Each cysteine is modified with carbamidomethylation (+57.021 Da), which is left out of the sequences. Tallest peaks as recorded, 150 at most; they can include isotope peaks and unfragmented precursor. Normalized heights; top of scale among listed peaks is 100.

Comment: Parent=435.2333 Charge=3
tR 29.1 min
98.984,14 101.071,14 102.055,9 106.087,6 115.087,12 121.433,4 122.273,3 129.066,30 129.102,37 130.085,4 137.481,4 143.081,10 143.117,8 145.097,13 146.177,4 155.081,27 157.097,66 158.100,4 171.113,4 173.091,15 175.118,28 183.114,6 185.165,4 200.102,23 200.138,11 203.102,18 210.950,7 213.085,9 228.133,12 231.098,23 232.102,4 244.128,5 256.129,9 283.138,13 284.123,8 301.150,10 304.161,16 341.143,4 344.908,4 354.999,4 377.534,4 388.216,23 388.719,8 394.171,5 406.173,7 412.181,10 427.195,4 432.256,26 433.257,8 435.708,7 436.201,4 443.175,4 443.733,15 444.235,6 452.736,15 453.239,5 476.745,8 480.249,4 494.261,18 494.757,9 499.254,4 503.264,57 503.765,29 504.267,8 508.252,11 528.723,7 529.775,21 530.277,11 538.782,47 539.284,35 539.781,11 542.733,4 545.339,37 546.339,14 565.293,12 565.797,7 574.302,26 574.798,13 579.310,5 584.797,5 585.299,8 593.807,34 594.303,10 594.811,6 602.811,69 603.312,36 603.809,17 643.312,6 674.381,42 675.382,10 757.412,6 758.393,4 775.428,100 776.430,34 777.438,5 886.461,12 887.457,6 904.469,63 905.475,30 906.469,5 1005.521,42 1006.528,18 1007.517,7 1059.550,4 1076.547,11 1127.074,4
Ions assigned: y1 = 175.118; y2 = 304.161; y3 = 432.256; y4 = 545.339; y5 = 674.381; y6 = 775.428; y6(2+) = 388.216; y7 = 904.469; y7(2+) = 452.736; y8 = 1005.521; y8(2+) = 503.264; y9 = 1076.547; y9(2+) = 538.782; y10(2+) = 574.302; y11(2+) = 602.811; b2 = 157.097; b3 = 228.133; b11(2+) = 565.293; y6-18 = 757.412; y6-17 = 758.393; y7-18 = 886.461; y7-18(2+) = 443.733; y8-18(2+) = 494.261; y9-18(2+) = 529.775; y11-18(2+) = 593.807; a2 = 129.102; a3 = 200.138; int(GA-28) = 101.071; int(AA-28) = 115.087; int(GA) = 129.066; int(AA) = 143.081; int(AT-28) = 145.097; int(AT-18) = 155.081; int(AT) = 173.091; int(GAA) = 200.102; int(TE-28) = 203.102; int(TE-18) = 213.085; int(TE) = 231.098; int(AAT) = 244.128; int(GAAT) = 301.150; immonium E = 102.055; b2 M+1 = 158.100; int(TE) M+1 = 232.102; y6(2+) M+1 = 388.719; y3 M+1 = 433.257; y7-18(2+) M+1 = 444.235; y7(2+) M+1 = 453.239; y8(2+) M+1 = 503.765; y8(2+) M+2 = 504.267; y9-18(2+) M+1 = 530.277; y9(2+) M+1 = 539.284; y9(2+) M+2 = 539.781; y4 M+1 = 546.339; b11(2+) M+1 = 565.797; y11-18(2+) M+1 = 594.303; y11-18(2+) M+2 = 594.811; y11(2+) M+1 = 603.312; y11(2+) M+2 = 603.809; y5 M+1 = 675.382; y6 M+1 = 776.430; y6 M+2 = 777.438; y7-18 M+1 = 887.457; y7 M+1 = 905.475; y8 M+1 = 1006.528
Candidate: VGAATETELKER
Match confidence: secure
Other possibilities: n/a
Formula: C54H94N16O21; Error: +0.1 ppm; Source protein: Chaperonin GroEL (groEL, A0ABM5LTA9); Protein positions: 379-390; Species: Bacillus atrophaeus; Measured neutral mass: 1302.678 Da; Order not fixed by the main ion series: none

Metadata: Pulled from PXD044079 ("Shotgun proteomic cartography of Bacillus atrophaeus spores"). Derived from Bacillus atrophaeus ATCC 9372. Sample details: strain: ATCC 9372; material: spores; extract: SDS-PAGE single band, trypsin digest. Peptides were produced with trypsin as the protease. Measured on Q Exactive HF.